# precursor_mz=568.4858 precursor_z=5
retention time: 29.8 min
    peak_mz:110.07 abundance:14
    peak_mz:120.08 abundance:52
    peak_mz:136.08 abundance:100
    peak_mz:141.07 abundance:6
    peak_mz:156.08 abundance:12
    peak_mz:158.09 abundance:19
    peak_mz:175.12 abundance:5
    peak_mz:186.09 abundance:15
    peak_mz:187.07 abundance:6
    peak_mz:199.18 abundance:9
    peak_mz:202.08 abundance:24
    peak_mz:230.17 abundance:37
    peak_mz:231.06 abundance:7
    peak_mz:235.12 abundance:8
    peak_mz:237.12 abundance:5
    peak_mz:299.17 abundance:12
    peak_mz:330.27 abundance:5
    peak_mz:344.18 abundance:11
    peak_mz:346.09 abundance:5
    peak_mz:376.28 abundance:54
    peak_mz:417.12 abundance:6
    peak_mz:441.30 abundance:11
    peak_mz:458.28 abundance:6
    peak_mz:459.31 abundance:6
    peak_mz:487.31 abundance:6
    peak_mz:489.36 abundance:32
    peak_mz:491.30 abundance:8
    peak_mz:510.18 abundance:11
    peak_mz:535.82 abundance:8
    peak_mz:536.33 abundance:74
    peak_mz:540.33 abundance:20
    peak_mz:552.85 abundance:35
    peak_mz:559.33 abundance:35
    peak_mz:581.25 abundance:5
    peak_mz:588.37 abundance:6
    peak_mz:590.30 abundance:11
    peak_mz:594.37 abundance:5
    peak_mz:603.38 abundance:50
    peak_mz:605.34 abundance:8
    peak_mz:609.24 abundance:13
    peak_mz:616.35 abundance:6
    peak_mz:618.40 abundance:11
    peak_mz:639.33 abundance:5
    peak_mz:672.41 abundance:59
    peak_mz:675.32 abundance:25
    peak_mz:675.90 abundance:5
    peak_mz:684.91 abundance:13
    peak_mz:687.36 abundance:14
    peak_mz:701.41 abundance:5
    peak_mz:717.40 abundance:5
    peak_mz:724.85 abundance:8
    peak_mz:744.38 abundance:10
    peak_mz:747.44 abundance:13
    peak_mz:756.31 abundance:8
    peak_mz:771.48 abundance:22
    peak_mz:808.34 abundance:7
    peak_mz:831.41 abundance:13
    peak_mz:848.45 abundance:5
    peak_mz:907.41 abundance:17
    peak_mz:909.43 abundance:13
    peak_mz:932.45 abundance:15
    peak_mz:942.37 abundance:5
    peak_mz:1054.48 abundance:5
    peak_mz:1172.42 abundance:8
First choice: NALPHC[Carbamidomethyl]DVFADDDYTK[TMT6plex]EEIK[TMT6plex]
ID confidence: 0.99
Monoisotopic mass: 2837.3948 Da; Precursor mass error: -0.8 ppm; Intensity explained: 57%; Cleavages seen: 12 of 19; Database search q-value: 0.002; Precursor neutral mass: 2837.393 Da; Residues whose order the peaks leave open: N1-A2, P4-D7, A10-D13
Assignments: [(110.07, "immonium H"), (120.08, "immonium F"), (136.08, "immonium Y"), (158.09, "a2+"), (186.09, "b2+"), (187.07, "int(AD)"), (230.17, "whole tag"), (231.06, "int(DD)"), (235.12, "int(PH)"), (299.17, "b3+"), (346.09, "int(DDD)"), (376.28, "y1+"), (417.12, "int(ADDD)"), (441.30, "int(TK[TMT6plex]-H2O)"), (459.31, "int(TK[TMT6plex])"), (487.31, "int(K[TMT6plex]E)"), (489.36, "y2+"), (510.18, "int(PHC[Carbamidomethyl]D)"), (552.85, "y5++"), (594.37, "y6-H2O++"), (603.38, "y6++"), (609.24, "int(PHC[Carbamidomethyl]DV)"), (616.35, "int(K[TMT6plex]EE)"), (618.40, "y3+"), (675.90, "y7-H2O++"), (684.91, "y7++"), (717.40, "int(TK[TMT6plex]EE)"), (747.44, "y4+"), (756.31, "int(PHC[Carbamidomethyl]DVF)"), (808.34, "b7+"), (848.45, "y10-H2O++"), (907.41, "b8+"), (1054.48, "b9+")]

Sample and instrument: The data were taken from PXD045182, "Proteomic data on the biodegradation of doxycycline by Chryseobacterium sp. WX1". Sample from Chryseobacterium sp. P567. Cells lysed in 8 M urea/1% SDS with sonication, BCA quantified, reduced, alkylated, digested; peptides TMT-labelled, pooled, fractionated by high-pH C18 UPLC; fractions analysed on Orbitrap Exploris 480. The sample was digested using trypsin. Recorded with HCD fragmentation (instrument: Orbitrap Exploris 480).